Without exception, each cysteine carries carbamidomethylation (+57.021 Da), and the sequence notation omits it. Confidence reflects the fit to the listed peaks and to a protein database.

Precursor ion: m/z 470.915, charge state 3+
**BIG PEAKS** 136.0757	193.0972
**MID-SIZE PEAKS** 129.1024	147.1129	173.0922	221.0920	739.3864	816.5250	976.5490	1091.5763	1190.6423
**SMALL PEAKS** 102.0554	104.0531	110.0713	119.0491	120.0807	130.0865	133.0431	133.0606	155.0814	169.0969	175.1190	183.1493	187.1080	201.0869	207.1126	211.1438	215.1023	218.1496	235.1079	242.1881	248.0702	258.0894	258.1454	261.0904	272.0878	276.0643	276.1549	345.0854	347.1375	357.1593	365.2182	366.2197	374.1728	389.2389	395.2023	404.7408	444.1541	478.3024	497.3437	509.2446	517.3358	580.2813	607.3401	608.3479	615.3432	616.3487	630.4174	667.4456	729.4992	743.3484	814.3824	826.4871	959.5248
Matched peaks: 136.0757 -> imm(Y); 193.0972 -> a2; 976.5490 -> y8; 1091.5763 -> y9; 816.5250 -> y7; 129.1024 -> y1-18; 1190.6423 -> y10; 221.0920 -> b2; 147.1129 -> y1; 630.4174 -> y5; 130.0865 -> y1-17; 133.0431 -> imm(C(cam)); 102.0554 -> imm(E); 215.1023 -> internal VD; 187.1080 -> internal SV; 517.3358 -> y4; 276.0643 -> internal DC; 389.2389 -> y3; 258.1454 -> y2-18; 169.0969 -> internal SV-18; 242.1881 -> internal LK; 248.0702 -> internal CS; 959.5248 -> y8-17; 276.1549 -> y2; 347.1375 -> internal CSV
Putative peptide: GYVDCSVLKLEK
Estimated probability: 99%
Other contenders: none found
Formula: C62H103N15O20S
Intensity explained: 65%
Cleavages seen: 9 of 11
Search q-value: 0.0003
Taxon: Nematostella vectensis
Measured neutral mass: 1409.723 Da
Order not fixed by the main ion series: G1-Y2, S6-V7

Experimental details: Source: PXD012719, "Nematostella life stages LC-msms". Biological source: Nematostella vectensis. Digestion enzyme: trypsin. MS used: Q Exactive. Fragment m/z values are singly charged equivalents where a charge could be assigned, and as recorded otherwise.